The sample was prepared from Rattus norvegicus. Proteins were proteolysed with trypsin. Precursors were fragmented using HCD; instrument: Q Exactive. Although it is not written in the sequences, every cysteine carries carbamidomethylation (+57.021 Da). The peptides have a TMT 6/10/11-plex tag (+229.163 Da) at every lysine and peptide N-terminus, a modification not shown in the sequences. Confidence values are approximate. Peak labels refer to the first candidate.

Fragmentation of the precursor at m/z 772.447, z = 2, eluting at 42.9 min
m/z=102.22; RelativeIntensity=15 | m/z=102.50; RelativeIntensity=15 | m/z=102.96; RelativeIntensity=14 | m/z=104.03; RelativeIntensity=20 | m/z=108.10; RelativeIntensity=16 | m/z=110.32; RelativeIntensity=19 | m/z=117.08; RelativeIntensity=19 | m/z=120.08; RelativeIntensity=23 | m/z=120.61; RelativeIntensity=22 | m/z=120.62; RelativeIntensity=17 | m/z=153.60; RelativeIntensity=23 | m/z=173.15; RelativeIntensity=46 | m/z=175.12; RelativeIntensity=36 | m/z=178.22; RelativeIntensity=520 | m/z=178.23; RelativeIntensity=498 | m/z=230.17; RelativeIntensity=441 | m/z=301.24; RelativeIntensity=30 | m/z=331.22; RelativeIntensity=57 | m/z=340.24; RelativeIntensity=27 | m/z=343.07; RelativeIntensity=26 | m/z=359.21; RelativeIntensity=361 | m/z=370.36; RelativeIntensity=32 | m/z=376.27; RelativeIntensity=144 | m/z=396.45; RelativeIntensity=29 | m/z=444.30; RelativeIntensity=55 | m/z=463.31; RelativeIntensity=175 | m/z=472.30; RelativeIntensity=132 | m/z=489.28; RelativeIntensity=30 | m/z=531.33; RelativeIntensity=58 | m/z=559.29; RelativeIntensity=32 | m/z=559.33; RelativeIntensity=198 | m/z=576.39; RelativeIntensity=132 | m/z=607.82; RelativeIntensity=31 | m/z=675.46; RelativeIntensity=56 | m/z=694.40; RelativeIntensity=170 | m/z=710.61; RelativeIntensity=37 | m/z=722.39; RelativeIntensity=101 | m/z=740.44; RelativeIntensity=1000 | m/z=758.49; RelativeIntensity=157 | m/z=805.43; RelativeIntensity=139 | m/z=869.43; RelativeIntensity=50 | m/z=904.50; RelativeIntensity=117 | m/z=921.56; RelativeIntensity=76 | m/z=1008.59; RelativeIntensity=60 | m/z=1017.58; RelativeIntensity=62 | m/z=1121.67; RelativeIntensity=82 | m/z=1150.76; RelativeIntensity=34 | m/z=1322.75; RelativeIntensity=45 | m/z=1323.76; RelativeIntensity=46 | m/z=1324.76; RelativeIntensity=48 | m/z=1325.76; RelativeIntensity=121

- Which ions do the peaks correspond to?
  376.27: y1; 463.31: y2; 576.39: y3; 675.46: y4; 359.21: b1; 472.30: b2; 559.33: b3; 722.39: b4; 869.43: b5; 758.49: y5-CH4SO; 921.56: y6-CH4SO; 1008.59: y7-CH4SO; 1121.67: y8-CH4SO; 805.43: b5-CH4SO; 904.50: b6-CH4SO; 1017.58: b7-CH4SO; 331.22: a1; 444.30: a2; 531.33: a3; 694.40: a4; 740.44: p-CH4SO 2+; 230.17: cleaved tag

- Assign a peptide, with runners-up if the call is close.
  EISYM[Oxidation]VISK 99%

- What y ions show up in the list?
  y1, y2, y3 and y4.

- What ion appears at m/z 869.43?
  The ion observed at m/z 869.43 is b5. It represents the first 5 residues (EISYM), charge 1+.

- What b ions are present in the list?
  b1, b2, b3, b4 and b5.